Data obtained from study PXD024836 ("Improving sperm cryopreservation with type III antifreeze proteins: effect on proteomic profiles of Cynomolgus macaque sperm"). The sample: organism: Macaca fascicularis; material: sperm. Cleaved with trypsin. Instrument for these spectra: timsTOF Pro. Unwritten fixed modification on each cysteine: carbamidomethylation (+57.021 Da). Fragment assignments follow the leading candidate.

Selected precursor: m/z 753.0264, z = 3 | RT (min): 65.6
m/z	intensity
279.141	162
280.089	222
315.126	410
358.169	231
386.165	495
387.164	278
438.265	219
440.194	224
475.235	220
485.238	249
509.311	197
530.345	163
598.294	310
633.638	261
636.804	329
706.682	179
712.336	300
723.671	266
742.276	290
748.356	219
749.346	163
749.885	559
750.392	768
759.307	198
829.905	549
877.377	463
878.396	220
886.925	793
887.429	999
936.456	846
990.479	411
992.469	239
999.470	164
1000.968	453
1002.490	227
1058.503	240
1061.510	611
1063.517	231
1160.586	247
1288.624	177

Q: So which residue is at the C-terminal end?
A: Residue: arginine (R).

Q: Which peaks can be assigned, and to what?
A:
y3 +YHR: 475.235
y5 +CL: 748.356
y6 +E: 877.377
y7 +L: 990.479
y8 +A: 1061.510
y9 +V: 1160.586
y10 +Q: 1288.624
y12^2 +PL: 749.885
y13^2 +C: 829.905
y14^2 +N: 886.925
y15^2 +V: 936.456
y16^2 +E: 1000.968
b4: 386.165
b5 +V: 485.238
b7 +NC: 759.307
y14-17^2: 878.396
y16-17^2: 992.469
b7-17: 742.276
a4: 358.169
int. ANE: 315.126
int. PLQV: 438.265
y12^2 iso1: 750.392
y14^2 iso1: 887.429

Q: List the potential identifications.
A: AANEVNCPLQVALECLYHR (prob. 99%)

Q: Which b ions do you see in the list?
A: b4, b5 and b7.

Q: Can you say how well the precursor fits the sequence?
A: That is an error of -9.1 ppm, since the calculated m/z is 753.0333.

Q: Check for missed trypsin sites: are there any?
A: No, none.